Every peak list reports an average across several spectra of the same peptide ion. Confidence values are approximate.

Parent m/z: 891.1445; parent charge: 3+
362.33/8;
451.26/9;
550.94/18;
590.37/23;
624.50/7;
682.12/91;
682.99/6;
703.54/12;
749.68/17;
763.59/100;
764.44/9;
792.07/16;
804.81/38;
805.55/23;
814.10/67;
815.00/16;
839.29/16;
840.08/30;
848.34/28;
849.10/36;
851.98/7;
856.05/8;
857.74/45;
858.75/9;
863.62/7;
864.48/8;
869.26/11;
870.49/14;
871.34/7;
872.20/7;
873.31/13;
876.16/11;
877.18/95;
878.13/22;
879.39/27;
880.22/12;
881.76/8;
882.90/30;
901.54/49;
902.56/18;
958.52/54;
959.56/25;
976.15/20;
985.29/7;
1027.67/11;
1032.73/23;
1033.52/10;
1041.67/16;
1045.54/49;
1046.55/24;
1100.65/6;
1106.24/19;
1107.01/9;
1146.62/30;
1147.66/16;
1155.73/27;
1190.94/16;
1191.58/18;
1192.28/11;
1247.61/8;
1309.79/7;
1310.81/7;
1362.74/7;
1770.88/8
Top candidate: [iTRAQ4plex]-QK[iTRAQ4plex]PISEEFDYTSGPTIEVAK[iTRAQ4plex]
Certainty: 0.99
Lower-ranked matches: none
Formula: C112[13C]9H191N26[15N]3O38 | Bonds covered: 11 of 19 | Source protein: Large ribosomal subunit protein uL18c (RPL18, Q9SX68) | Taxon: Arabidopsis thaliana
Fragment annotation: y2 (362.33) | y7++ (451.26) | b7++ (550.94) | y4 (590.37) | b9++ (682.12) | y5 (703.54) | b10++ (763.59) | b11-H2O++ (804.81) | b11++ (814.10) | b12-H2O++ (848.34) | b12++ (857.74) | b13-H2O++ (877.18) | y7 (901.54) | y7 iso1 (902.56) | y8 (958.52) | y8 iso1 (959.56) | b15-H2O++ (976.15) | b15++ (985.29) | y9-H2O (1027.67) | b16-H2O++ (1032.73) | b16++ (1041.67) | y9 (1045.54) | y9 iso1 (1046.55) | b7 (1100.65) | b17++ (1106.24) | y10 (1146.62) | y10 iso1 (1147.66) | b18++ (1155.73) | b19++ or y19-H2O++ (1190.94) | b8 (1247.61) | y11 (1309.79) | b9 (1362.74) | b13 (1770.88)

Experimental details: Organism: Arabidopsis thaliana. Ions fragmented via CID. Expect fragment mass errors of up to 0.5 m/z.